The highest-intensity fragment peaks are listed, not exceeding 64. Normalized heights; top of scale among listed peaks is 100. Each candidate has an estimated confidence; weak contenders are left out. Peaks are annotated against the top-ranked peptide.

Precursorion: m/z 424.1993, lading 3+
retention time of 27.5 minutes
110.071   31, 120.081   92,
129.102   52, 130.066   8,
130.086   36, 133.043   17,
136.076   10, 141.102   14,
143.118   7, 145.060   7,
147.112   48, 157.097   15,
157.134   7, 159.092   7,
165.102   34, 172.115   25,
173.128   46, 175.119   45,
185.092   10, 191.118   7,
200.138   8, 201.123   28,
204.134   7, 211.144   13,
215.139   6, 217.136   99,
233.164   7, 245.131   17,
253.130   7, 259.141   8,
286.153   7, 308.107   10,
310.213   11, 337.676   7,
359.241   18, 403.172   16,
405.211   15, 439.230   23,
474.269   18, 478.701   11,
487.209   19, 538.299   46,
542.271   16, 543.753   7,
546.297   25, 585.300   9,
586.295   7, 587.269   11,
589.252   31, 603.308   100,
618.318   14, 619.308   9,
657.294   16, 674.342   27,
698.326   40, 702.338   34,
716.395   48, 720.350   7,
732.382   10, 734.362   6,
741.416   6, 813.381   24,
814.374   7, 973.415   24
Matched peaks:
  175.119 y1 +R
  405.211 y3 +TE
  542.271 y4 +H
  657.294 y5 +D
  813.381 y7 +GV
  973.415 y8 +C[Carbamidomethyl]
  487.209 y8++
  543.753 y9++ +L
  587.269 y10++ +S
  185.092 b2 +PS
  286.153 y2-H2O
  478.701 y8-NH3++
  157.097 a2
  110.071 imm(H)
  133.043 imm(C(cam))
Best match: PSLC[Carbamidomethyl]GVDHTER
Est. probability: 99%
Mods: carbamidomethylation on C4 | Monoisotopic mass: 1269.5772 Da | Mass error: -0.9 ppm | Precursor neutral mass: 1269.576 Da | Specificity: one end was not made by the enzyme

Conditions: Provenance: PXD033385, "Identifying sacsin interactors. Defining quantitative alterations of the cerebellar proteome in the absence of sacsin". Species in the dataset: Homo sapiens and Mus musculus. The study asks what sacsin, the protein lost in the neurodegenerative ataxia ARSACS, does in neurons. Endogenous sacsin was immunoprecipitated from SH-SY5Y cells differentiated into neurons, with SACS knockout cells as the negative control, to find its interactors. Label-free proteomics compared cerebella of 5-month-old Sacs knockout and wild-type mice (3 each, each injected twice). The peptides result from digestion with trypsin. Fragment ions were generated by HCD.